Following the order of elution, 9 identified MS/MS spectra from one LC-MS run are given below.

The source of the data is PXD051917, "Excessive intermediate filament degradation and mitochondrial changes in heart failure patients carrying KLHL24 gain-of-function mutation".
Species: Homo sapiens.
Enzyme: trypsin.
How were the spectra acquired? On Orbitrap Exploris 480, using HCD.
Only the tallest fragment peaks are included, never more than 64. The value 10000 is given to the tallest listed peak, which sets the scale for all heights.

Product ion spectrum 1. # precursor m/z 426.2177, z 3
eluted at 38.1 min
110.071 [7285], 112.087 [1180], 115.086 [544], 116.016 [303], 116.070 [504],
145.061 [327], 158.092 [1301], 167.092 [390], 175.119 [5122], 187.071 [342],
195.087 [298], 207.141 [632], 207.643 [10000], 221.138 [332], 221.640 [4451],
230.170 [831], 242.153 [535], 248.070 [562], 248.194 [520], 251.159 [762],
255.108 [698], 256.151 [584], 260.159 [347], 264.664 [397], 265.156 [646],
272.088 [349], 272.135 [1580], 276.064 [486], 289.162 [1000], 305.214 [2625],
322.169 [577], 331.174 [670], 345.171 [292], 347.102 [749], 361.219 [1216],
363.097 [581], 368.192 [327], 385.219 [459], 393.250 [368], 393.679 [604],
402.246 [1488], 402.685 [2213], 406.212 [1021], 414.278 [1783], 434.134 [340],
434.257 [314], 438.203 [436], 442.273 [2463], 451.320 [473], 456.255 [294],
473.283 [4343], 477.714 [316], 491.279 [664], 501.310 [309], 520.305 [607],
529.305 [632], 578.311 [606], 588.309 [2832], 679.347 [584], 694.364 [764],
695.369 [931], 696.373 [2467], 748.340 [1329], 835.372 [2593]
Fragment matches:
y1+ 175.119
y2+ 289.162
y3+ 402.246
y4+ 473.283
y5+ 588.309
y6+ 748.340
y7+ 835.372
b1+ 442.273
b1++ 221.640
b2+ 529.305
b2++ 265.156
b3++ 345.171
b4++ 402.685
b5++ 438.203
y1-NH3+ 158.092
y2-NH3+ 272.135
y3-NH3+ 385.219
y4-NH3+ 456.255
b2-H2O++ 256.151
b4-H2O++ 393.679
a1+ 414.278
a2+ 501.310
internal DA 187.071
internal SC(+57.02) 248.070
internal C(+57.02)D 276.064
internal C(+57.02)DA 347.102
internal SC(+57.02)D 363.097
internal SC(+57.02)DA 434.134
Imm-H 110.071
Imm-R-NH3 112.087
intact tag 305.214
Best match: (+304.21)-HSC(+57.02)DALNR
Confidence in the match: confident, 99%
Chemical formula: C45[13C]7H86N16[15N]2O17S
Precursor error: -0.1 ppm
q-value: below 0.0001

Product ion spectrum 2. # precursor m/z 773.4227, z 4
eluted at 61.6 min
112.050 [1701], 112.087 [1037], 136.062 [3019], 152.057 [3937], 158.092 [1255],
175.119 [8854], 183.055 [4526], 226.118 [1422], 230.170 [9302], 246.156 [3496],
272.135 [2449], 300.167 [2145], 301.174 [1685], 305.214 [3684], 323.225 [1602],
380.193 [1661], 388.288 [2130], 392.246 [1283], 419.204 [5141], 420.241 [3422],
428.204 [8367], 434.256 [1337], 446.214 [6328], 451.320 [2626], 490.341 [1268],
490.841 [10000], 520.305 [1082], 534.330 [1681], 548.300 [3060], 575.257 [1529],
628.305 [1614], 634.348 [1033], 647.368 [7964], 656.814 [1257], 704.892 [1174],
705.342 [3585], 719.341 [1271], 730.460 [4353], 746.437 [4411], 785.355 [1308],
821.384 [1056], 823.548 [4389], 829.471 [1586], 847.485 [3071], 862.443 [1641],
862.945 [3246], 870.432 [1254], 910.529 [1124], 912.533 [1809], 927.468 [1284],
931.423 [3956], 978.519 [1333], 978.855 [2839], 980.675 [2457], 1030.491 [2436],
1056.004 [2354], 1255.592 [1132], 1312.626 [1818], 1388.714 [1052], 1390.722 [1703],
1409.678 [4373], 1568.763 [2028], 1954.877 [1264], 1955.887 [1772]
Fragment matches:
y1+ 451.320
y3+ 980.675
y3++ 490.841
b1+ 434.256
b4+ 821.384
b10++ 870.432
b15++ 1056.004
intact tag 305.214
Best match: (+304.21)-EEEEQK(+304.21)EGGDGAAGDPK(+304.21)K(+304.21)
Confidence in the match: fairly confident, 90%
Chemical formula: C107[13C]28H220N26[15N]8O46
Precursor error: -0.2 ppm
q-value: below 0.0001

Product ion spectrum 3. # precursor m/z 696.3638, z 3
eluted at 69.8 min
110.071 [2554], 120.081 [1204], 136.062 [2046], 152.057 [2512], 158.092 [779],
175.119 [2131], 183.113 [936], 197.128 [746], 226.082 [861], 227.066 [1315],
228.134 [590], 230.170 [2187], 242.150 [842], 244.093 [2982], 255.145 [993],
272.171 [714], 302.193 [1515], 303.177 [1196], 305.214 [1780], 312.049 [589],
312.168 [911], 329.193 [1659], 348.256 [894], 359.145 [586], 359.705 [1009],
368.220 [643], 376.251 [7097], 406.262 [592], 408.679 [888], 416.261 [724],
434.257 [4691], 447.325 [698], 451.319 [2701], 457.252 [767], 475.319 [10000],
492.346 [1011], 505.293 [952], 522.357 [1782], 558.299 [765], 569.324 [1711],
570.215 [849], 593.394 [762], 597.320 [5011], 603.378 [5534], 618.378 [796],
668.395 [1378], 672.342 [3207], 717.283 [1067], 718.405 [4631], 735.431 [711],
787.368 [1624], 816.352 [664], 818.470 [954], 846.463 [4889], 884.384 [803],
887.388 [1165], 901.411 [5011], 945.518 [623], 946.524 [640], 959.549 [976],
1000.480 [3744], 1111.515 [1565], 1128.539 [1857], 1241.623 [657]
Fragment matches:
y1+ 175.119
y2+ 272.171
y3+ 329.193
y4+ 457.252
y5+ 558.299
y6+ 672.342
y7+ 787.368
y8+ 901.411
y9+ 1000.480
y10+ 1128.539
y11+ 1241.623
b1+ 376.251
b2+ 475.319
b3+ 603.378
b4+ 718.405
b5+ 846.463
b6+ 959.549
y1-NH3+ 158.092
y2-NH3+ 255.145
y3-NH3+ 312.168
y8-NH3+ 884.384
y10-NH3+ 1111.515
a1+ 348.256
a2+ 447.325
a5+ 818.470
internal VQ 228.134
internal QL 242.150
internal QD 244.093
intact tag 305.214
Best match: (+304.21)-AVQDQLQVNDNTQGPR
Confidence in the match: confident, 99%
Chemical formula: C80[13C]7H144N26[15N]2O31
Precursor error: -1.5 ppm
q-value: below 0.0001

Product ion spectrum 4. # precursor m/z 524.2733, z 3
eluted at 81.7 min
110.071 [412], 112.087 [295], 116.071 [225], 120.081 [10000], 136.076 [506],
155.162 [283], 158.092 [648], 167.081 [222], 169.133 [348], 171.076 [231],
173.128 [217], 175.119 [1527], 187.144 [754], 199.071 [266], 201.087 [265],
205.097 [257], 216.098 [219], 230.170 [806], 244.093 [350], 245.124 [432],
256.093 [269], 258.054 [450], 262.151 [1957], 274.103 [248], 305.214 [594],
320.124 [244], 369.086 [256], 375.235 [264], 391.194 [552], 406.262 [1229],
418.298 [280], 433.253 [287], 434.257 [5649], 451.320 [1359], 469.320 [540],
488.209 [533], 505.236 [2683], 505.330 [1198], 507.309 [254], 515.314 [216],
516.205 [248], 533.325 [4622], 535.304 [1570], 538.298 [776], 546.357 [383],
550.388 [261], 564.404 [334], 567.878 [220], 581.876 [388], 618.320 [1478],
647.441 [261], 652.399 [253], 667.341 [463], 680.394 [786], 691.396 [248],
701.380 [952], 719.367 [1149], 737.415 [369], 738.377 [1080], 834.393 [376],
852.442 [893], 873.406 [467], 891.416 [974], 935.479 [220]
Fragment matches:
y1+ 175.119
y2+ 262.151
y3+ 391.194
y4+ 505.236
y5+ 618.320
y6+ 719.367
y7+ 834.393
y8+ 891.416
b1+ 434.257
b2+ 533.325
b3+ 680.394
b4+ 737.415
b5+ 852.442
y1-NH3+ 158.092
y2-NH3+ 245.124
y4-NH3+ 488.209
y8-H2O+ 873.406
b2-H2O+ 515.314
b6-H2O+ 935.479
a1+ 406.262
a2+ 505.330
a3+ 652.399
internal FG 205.097
internal NE-CO 216.098
internal NE 244.093
internal GDT-H2O 256.093
internal GDT 274.103
internal FGD 320.124
Imm-R-NH3 112.087
Imm-F 120.081
intact tag 305.214
Best match: (+304.21)-EVFGDTLNESR
Confidence in the match: confident, 99%
Chemical formula: C61[13C]7H108N16[15N]2O24
Precursor error: +1.4 ppm
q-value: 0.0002

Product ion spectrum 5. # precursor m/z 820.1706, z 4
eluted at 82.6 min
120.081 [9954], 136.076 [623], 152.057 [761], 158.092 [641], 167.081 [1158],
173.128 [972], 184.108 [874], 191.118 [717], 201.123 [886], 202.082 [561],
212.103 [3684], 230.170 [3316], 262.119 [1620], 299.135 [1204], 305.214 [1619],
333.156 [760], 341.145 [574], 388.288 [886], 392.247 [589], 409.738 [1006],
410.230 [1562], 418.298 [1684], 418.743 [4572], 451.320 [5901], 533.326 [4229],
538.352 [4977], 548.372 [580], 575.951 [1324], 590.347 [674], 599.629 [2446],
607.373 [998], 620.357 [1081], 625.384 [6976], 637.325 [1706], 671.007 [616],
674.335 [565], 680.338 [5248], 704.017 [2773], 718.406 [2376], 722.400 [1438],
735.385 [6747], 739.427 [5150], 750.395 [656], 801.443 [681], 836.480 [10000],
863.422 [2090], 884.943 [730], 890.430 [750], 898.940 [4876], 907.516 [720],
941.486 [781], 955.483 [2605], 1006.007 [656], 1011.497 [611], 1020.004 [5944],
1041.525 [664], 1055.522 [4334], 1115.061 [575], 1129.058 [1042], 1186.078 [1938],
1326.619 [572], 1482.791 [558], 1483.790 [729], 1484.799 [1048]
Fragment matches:
y1+ 451.320
y2+ 538.352
y3+ 625.384
y4+ 739.427
y5+ 836.480
y5++ 418.743
y6+ 907.516
b1+ 418.298
b2+ 533.326
b3+ 590.347
b4+ 718.406
b12++ 863.422
b12+++ 575.951
b13++ 898.940
b13+++ 599.629
b14++ 955.483
b14+++ 637.325
b15++ 1020.004
b15+++ 680.338
b16++ 1055.522
b16+++ 704.017
b17++ 1129.058
b18++ 1186.078
y3-H2O+ 607.373
y4-NH3+ 722.400
y5-H2O++ 409.738
y5-NH3++ 410.230
b5-H2O+ 801.443
b13-NH3++ 890.430
b15-NH3++ 1011.497
internal PN-CO 184.108
internal NS 202.082
internal PN 212.103
internal FN 262.119
internal PNS 299.135
internal AFN 333.156
Imm-F 120.081
intact tag 305.214
Best match: (+304.21)-LDGQTPHEEREEAIEAFNAPNSSK(+304.21)
Confidence in the match: confident, 99%
Chemical formula: C128[13C]14H223N35[15N]4O49
Precursor error: +0.8 ppm
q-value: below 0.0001

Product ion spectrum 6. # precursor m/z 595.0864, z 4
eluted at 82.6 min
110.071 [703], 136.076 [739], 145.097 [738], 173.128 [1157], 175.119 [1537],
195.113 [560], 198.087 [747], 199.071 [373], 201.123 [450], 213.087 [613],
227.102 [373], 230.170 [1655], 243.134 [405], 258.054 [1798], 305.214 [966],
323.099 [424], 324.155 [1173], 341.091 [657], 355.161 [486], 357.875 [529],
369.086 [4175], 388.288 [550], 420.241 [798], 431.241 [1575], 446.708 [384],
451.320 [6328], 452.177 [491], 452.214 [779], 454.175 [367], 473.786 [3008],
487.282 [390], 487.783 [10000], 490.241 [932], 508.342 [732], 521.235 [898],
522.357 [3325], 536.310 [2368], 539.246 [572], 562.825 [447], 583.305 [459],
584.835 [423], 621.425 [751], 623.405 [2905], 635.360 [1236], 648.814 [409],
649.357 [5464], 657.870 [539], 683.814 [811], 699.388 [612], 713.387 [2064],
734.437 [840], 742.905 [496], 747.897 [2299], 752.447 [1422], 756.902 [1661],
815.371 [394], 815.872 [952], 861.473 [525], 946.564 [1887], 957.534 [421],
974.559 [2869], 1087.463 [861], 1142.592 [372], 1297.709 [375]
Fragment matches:
y1+ 451.320
y2+ 522.357
y3+ 623.405
y4+ 752.447
b1+ 420.241
b5+ 861.473
b5++ 431.241
b6+ 974.559
b6++ 487.783
b7++ 536.310
b8++ 584.835
b9+ 1297.709
b9++ 649.357
b10++ 713.387
b11++ 756.902
y4-H2O+ 734.437
b6-NH3+ 957.534
b11-H2O++ 747.897
a6+ 946.564
internal SL-CO 173.128
internal PP 195.113
internal SL 201.123
internal PE 227.102
internal LE 243.134
internal PPE 324.155
internal PEQ 355.161
internal PPEQ 452.214
internal PPEQS 539.246
intact tag 305.214
Best match: (+304.21)-DREVGIPPEQSLETAK(+304.21)
Confidence in the match: confident, 99%
Chemical formula: C91[13C]14H175N23[15N]4O34
Precursor error: +0.8 ppm
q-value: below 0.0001

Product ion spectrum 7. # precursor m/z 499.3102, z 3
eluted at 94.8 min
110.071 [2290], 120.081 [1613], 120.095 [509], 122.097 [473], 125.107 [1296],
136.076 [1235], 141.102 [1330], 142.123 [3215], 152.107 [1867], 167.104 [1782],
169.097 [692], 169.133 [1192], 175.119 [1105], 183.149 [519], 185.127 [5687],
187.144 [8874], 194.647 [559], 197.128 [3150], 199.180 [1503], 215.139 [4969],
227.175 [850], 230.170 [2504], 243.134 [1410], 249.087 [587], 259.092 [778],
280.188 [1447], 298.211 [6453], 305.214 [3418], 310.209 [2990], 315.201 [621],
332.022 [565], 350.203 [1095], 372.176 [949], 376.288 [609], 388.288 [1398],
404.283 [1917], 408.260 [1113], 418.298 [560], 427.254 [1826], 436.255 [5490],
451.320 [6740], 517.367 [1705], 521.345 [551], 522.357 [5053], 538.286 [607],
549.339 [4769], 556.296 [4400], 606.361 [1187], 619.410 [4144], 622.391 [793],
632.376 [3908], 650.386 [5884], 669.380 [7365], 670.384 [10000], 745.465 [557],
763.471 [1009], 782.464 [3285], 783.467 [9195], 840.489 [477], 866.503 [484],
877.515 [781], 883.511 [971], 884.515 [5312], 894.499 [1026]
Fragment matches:
y1+ 451.320
y2+ 522.357
y3+ 619.410
y3++ 310.209
b1+ 436.255
b2+ 549.339
b3+ 650.386
b4+ 763.471
b5+ 877.515
b3-H2O+ 632.376
b4-H2O+ 745.465
a1+ 408.260
a2+ 521.345
a3+ 622.391
intact tag 305.214
Best match: (+304.21)-MLTINPAK(+304.21)
Confidence in the match: confident, 99%
Chemical formula: C55[13C]14H120N12[15N]4O17S
Precursor error: -0.1 ppm
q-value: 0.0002

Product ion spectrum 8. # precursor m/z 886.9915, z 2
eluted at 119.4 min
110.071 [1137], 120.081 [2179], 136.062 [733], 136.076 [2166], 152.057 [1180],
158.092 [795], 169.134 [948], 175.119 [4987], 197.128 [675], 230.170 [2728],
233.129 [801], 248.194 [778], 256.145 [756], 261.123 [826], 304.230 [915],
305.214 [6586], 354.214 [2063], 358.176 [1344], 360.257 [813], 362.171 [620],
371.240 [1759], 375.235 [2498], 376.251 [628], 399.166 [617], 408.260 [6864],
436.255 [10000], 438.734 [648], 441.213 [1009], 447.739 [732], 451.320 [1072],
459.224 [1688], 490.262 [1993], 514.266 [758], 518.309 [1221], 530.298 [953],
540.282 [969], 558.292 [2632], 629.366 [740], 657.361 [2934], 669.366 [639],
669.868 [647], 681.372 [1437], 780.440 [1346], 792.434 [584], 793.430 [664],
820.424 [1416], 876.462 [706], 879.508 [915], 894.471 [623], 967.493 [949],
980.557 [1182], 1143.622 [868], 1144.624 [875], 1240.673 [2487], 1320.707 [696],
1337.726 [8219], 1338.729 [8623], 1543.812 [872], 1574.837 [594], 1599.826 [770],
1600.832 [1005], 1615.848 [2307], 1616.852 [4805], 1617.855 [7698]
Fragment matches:
y1+ 175.119
y3+ 371.240
y4+ 518.309
y5+ 681.372
y6+ 780.440
y7+ 879.508
y8+ 980.557
y9+ 1143.622
y10+ 1240.673
y11+ 1337.726
y11++ 669.366
b1+ 436.255
b4+ 793.430
b5+ 894.471
y1-NH3+ 158.092
y3-NH3+ 354.214
y11-NH3+ 1320.707
b5-H2O+ 876.462
a1+ 408.260
internal PV-CO 169.134
internal PV 197.128
internal PY-CO 233.129
internal PY 261.123
internal PPY 358.176
internal PYT 362.171
internal PPYT 459.224
internal PPYTV 558.292
internal PPYTVV 657.361
Imm-F 120.081
Imm-Y 136.076
intact tag 305.214
y11++ isotope 669.868
y9+ isotope 1144.624
y11+ isotope 1338.729
Best match: (+304.21)-MPPYTVVYFPVR
Confidence in the match: confident, 99%
Chemical formula: C80[13C]7H130N16[15N]2O19S
Precursor error: +1.6 ppm
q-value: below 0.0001

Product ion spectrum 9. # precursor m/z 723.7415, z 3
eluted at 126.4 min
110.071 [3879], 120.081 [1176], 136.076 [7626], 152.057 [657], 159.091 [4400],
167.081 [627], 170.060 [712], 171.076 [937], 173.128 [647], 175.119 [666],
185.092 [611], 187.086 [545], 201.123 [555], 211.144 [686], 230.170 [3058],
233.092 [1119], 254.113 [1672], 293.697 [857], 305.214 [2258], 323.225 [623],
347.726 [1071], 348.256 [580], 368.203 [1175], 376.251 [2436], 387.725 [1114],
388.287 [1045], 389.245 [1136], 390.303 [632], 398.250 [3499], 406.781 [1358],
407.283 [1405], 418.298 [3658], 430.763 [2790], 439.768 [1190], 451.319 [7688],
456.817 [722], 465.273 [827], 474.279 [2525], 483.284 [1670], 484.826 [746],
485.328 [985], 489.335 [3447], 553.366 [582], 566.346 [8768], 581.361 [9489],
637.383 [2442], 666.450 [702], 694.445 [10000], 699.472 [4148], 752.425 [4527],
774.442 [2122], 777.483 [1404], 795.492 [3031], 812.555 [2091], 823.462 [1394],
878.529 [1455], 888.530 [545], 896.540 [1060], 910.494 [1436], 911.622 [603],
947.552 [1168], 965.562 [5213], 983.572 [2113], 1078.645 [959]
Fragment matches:
y1+ 451.319
y2+ 566.346
y3+ 752.425
y4+ 823.462
y5+ 910.494
b1+ 418.298
b2+ 581.361
b3+ 694.445
b4+ 795.492
b5+ 896.540
b6+ 983.572
y3-NH3++ 368.203
b4-H2O+ 777.483
b5-H2O+ 878.529
b6-H2O+ 965.562
b7-H2O+ 1078.645
a1+ 390.303
a2+ 553.366
a3+ 666.450
internal SL-CO 173.128
internal SL 201.123
Imm-Y 136.076
Imm-W 159.091
intact tag 305.214
Best match: (+304.21)-LYITTSLYSAWDK(+304.21)
Confidence in the match: confident, 99%
Chemical formula: C90[13C]14H159N17[15N]4O28
Precursor error: +0.6 ppm
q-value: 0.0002
Probably mixed in: (+304.21)-ALPLIVGAQLIHADK(+304.21), 3+, precursor 723.12. Ions: b2+ 489.335, y3+ 637.383, b4+ 699.472, y4+ 774.442, b5+ 812.555, b6+ 911.622